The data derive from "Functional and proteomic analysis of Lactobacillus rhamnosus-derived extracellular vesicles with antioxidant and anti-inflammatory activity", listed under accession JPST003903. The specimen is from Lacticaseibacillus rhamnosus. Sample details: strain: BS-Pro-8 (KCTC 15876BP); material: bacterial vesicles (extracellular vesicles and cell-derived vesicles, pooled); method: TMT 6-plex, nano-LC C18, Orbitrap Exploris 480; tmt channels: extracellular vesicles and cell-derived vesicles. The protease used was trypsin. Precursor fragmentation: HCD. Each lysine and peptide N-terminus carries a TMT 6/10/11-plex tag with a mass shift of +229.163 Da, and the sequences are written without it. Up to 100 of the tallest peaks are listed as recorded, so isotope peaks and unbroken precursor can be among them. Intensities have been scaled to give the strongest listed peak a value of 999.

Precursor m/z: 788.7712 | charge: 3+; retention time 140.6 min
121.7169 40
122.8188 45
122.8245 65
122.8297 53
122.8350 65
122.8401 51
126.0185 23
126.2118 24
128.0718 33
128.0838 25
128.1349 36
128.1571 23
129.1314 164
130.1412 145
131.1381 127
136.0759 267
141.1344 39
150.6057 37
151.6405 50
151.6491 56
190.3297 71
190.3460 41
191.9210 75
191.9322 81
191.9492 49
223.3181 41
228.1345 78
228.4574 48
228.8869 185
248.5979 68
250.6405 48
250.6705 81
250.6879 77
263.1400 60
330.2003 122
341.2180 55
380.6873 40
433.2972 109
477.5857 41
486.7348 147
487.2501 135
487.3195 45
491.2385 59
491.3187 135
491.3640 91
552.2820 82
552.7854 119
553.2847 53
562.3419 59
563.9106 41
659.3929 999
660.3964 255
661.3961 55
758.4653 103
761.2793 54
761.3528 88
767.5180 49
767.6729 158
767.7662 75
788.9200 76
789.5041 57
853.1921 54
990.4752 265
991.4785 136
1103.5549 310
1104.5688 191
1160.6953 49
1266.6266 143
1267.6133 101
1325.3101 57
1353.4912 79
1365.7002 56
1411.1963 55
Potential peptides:
1. TGWEGTELYVQLVPEGK	0.99
Chemical formula: C103[13C]8H172N22[15N]2O32; Monoisotopic mass: 2363.2779 Da; Precursor error: +5.9 ppm; Bonds covered: 8 of 16; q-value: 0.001; Neutral mass: 2363.292 Da; Order not fixed by the main ion series: T1-E7, Q11-L12, G16-K17
Assignments: 433.2972 = y2, 562.3419 = y3, 659.3929 = y4, 330.2003 = y4^2+, 758.4653 = y5, 990.4752 = b7, 1103.5549 = b8, 1266.6266 = b9, 1365.7002 = b10, 228.1345 = int VQ, 263.1400 = int YV, 341.2180 = int VQL, 136.0759 = immonium Y, 128.1349 = reporter ion, 129.1314 = reporter ion, 130.1412 = reporter ion, 131.1381 = reporter ion, 660.3964 = y4 isotope, 661.3961 = y4 2nd isotope, 991.4785 = b7 isotope